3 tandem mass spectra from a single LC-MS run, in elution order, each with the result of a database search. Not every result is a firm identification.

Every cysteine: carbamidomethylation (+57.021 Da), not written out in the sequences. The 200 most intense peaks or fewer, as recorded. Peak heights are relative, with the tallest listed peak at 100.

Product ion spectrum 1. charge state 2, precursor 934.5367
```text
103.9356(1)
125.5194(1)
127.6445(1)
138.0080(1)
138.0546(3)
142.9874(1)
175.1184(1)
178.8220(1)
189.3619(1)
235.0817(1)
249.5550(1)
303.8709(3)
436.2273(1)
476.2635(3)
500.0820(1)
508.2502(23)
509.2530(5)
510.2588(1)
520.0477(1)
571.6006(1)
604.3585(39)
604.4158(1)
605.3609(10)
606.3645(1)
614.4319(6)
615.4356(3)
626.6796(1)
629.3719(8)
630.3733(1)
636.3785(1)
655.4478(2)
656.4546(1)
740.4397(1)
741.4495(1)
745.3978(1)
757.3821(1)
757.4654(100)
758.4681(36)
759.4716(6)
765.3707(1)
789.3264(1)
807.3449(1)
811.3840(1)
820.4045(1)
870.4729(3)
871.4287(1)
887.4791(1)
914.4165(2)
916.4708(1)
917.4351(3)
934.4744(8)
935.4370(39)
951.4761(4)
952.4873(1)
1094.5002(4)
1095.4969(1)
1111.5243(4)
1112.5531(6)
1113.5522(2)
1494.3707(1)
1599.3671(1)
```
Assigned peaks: no ion series assigned
Best hit: no confident match

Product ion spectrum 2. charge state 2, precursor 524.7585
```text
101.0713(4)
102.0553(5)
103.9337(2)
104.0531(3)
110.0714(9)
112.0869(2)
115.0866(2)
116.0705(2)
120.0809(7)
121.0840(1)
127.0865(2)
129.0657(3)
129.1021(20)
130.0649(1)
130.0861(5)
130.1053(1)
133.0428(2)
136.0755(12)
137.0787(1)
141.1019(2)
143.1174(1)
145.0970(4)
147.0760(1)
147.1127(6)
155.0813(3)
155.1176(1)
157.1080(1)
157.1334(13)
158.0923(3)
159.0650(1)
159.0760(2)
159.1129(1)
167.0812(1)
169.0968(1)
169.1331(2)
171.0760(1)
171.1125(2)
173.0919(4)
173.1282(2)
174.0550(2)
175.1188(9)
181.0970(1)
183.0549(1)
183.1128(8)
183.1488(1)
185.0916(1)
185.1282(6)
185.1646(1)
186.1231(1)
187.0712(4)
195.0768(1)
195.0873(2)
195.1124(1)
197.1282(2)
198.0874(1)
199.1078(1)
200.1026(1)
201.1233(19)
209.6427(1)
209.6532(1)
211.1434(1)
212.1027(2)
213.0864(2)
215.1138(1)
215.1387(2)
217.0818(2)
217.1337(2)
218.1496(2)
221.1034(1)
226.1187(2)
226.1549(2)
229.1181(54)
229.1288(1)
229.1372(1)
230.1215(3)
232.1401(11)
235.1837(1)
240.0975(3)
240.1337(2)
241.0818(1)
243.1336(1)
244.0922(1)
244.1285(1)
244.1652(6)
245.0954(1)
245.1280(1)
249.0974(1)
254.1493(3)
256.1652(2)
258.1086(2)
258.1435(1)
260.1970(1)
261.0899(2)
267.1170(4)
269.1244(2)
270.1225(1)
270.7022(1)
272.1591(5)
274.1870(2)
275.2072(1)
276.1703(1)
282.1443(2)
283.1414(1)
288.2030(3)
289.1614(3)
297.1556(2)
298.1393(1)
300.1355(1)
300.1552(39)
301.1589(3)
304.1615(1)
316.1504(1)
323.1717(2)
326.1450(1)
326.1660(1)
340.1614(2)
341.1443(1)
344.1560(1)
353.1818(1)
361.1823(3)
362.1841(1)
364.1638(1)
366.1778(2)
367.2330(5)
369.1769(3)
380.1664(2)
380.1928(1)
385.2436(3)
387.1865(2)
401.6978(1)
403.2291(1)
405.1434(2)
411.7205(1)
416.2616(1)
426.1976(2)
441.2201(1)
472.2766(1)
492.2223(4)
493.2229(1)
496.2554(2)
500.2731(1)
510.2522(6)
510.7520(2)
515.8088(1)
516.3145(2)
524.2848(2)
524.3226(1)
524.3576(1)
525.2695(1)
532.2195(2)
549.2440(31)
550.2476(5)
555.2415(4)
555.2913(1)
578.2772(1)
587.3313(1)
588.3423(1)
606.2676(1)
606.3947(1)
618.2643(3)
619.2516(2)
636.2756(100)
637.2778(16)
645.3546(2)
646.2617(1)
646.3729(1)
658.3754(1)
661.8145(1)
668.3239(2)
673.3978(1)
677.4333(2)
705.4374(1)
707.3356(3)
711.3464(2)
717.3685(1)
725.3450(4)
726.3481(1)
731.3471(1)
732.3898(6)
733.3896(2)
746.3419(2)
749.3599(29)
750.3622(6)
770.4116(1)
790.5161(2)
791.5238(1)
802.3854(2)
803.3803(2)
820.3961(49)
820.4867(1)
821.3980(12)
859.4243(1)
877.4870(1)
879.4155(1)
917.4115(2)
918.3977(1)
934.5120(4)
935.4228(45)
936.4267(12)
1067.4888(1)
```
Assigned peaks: no ion series assigned
Best hit: unidentified

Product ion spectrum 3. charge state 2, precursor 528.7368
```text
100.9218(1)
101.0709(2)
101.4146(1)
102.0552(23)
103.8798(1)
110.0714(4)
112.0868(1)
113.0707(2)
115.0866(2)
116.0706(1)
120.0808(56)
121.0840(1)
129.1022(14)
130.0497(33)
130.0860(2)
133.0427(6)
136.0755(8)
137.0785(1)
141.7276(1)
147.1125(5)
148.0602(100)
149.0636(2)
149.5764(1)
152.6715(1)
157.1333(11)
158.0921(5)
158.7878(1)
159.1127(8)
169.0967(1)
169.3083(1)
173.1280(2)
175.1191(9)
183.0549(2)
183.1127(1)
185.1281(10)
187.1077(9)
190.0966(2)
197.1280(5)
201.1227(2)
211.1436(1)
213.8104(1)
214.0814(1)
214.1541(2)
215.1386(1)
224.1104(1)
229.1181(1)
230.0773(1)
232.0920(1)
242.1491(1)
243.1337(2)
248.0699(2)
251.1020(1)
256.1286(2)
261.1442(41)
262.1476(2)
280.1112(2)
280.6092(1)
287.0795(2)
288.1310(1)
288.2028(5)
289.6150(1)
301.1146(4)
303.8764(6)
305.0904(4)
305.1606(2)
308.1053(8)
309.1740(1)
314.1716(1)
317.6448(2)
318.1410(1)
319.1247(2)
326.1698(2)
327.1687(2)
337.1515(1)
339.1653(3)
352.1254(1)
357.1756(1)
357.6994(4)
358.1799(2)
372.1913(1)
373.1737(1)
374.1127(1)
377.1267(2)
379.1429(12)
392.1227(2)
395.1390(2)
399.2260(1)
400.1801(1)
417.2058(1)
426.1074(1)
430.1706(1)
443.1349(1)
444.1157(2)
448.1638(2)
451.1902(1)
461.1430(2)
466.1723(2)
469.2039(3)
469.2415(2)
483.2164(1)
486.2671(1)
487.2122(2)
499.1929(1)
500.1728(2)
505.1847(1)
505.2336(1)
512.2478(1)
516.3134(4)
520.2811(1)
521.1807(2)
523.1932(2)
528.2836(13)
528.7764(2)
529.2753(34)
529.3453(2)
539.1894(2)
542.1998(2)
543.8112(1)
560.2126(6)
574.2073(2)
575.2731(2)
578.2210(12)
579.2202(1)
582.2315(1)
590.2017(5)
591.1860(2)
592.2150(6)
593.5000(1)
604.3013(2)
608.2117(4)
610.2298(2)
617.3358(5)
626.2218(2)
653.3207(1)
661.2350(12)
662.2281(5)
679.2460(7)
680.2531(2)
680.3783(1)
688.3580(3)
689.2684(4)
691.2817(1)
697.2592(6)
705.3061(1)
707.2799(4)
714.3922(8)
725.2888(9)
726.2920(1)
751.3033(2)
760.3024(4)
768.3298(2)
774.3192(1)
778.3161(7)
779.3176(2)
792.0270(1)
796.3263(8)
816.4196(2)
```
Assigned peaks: 148.06 -> y1, 261.14 -> y2, 187.11 -> b2, 578.22 -> b6, 725.29 -> b7, 796.33 -> b8, 130.05 -> y1-18, 243.13 -> y2-18, 314.17 -> y3-18, 169.10 -> b2-18, 256.13 -> b3-18, 400.18 -> b5-18, 560.21 -> b6-18, 707.28 -> b7-18, 778.32 -> b8-18, 159.11 -> a2, 768.33 -> a8, 157.13 -> internal AL-28, 185.13 -> internal AL, 214.08 -> internal SSG-18, 232.09 -> internal SSG, 248.07 -> internal SC, 280.11 -> internal CF-28, 287.08 -> internal GSC-18, 305.09 -> internal GSC, 308.11 -> internal CF, 319.12 -> internal SSGS, 377.13 -> internal SCF-18, 379.14 -> internal CFA, 392.12 -> internal SGSC, 395.14 -> internal SCF, 466.17 -> internal SCFA, 102.06 -> imm. E, 120.08 -> imm. F, 133.04 -> imm. C(cam), 121.08 -> imm. F 13C, 149.06 -> y1 13C, 262.15 -> y2 13C, 579.22 -> b6 13C, 726.29 -> b7 13C, 779.32 -> b8-18 13C
Best hit: VSSGSCFALE 70%

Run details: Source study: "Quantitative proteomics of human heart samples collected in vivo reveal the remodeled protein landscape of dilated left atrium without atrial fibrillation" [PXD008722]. The sample derives from Homo sapiens. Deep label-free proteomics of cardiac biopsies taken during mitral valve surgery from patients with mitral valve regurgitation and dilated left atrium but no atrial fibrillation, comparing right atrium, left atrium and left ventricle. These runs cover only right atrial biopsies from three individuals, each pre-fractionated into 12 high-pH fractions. Sample details: material: right atrium biopsy; clinical group: mitral valve regurgitation; fraction: 12. Proteolytic enzyme: trypsin. Fragmentation by HCD; spectra measured on Q Exactive.